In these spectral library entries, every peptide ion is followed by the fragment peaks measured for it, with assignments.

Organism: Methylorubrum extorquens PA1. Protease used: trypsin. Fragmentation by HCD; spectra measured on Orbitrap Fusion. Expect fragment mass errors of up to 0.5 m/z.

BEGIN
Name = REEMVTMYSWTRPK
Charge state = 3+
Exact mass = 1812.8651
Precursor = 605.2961
136.1,66 imm. Y
159.2,15 imm. W
244.2,26 y2
344.3,12 y5++
364.8,21
373.7,31 b6++
387.8,15 y6++
400.2,12 y3
415.2,11 b3
430.2,11 b7-H2O++
469.3,31 y7++
501.3,50 y4
534.9,13 y8++
546.3,32 b4
584.0,13
585.5,13 y9++
599.4,15 prec-H2O+++
645.4,54 b5
646.4,14 b5 iso1
687.5,65 y5
688.5,16 y5 iso1
702.4,11
706.9,12
728.4,41 b6-H2O
746.4,59 b6
747.4,13 b6 iso1
772.0,14
774.6,100 y6
775.5,26 y6 iso1
786.1,23 b12++
834.0,10
843.4,13
849.5,12
877.4,76 b7
878.4,31 b7 iso1
937.6,60 y7
938.7,13 y7 iso1
1040.7,14 b8
1068.6,12 y8
1127.6,15 b9
END
Assignment confidence: secure

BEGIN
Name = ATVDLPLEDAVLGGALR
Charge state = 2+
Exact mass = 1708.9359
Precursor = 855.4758
120.3,18
173.3,21 b2
183.2,26
254.3,19 b3-H2O
316.0,28
323.7,13
383.5,26
387.1,20 b4
401.2,14
455.3,12 y5-H2O
462.8,20
473.4,13 y5
480.3,13
482.2,43 b5-H2O
500.2,21 b5
512.3,18
586.3,27 y6
588.2,15
606.0,28 y12++
662.5,29 y13++
682.3,14 a7
692.4,16 b7-H2O
695.0,14
699.8,19
727.5,18
801.7,12
811.6,14
827.0,14
871.6,33 y9
899.8,11
985.3,14
988.1,12
1000.7,32 y10
1038.9,12
1078.6,13
1100.8,14
1113.6,11 y11
1154.8,12
1210.7,100 y12
1211.8,15 y12 iso1
END
Assignment confidence: secure